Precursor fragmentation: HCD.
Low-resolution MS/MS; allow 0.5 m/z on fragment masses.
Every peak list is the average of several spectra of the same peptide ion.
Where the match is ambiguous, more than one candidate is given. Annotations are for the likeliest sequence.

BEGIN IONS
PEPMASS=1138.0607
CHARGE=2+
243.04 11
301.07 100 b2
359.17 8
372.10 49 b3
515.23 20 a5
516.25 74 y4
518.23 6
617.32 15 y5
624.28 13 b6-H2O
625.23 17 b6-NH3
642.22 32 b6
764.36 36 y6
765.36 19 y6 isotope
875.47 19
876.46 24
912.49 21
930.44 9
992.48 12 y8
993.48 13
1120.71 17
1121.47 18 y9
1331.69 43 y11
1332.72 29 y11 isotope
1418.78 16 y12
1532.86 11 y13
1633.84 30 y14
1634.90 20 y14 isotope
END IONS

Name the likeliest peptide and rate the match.
YHANGVTNSPIEIDFTPPFR
Chance of being right: 99%

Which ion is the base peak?
m/z 301.07: b2, the first 2 residues (YH), charge 1+.